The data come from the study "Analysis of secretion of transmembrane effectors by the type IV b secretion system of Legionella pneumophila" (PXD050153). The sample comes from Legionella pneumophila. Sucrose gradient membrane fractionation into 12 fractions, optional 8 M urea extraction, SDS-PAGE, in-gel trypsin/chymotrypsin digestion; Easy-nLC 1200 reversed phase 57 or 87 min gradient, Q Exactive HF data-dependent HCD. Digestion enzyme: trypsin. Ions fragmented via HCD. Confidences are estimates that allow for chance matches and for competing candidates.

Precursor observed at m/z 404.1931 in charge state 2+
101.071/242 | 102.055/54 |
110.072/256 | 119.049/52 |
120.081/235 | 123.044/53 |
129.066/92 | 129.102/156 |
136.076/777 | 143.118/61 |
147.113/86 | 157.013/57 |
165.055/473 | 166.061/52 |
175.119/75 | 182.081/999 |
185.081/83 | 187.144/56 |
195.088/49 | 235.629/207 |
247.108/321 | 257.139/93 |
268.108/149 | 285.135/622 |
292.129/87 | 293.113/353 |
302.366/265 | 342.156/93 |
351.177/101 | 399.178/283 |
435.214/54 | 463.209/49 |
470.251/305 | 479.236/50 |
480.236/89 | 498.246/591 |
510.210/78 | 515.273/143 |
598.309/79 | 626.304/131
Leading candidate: FHGGVQY
How sure: 98%
Precursor error: +0.6 ppm
Matched intensity: 67%
Bond coverage: 5 of 6
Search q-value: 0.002
Precursor neutral mass: 806.372 Da
Residues whose order the peaks leave open: F1-H2
Fragment matches:
101.071/242 imm(Q) | 102.055/54 ? |
110.072/256 imm(H) | 119.049/52 ? |
120.081/235 imm(F) | 123.044/53 ? |
129.066/92 ? | 129.102/156 ? |
136.076/777 imm(Y) | 143.118/61 ? |
147.113/86 ? | 157.013/57 ? |
165.055/473 ? | 166.061/52 ? |
175.119/75 ? | 182.081/999 y1 |
185.081/83 ? | 187.144/56 ? |
195.088/49 HG internal | 235.629/207 ? |
247.108/321 ? | 257.139/93 a2 |
268.108/149 ? | 285.135/622 b2 |
292.129/87 y2-18 | 293.113/353 y2-17 |
302.366/265 ? | 342.156/93 b3 |
351.177/101 HGGV internal | 399.178/283 b4 |
435.214/54 ? | 463.209/49 ? |
470.251/305 a5 | 479.236/50 ? |
480.236/89 b5-18 | 498.246/591 b5 |
510.210/78 ? | 515.273/143 ? |
598.309/79 a6 | 626.304/131 b6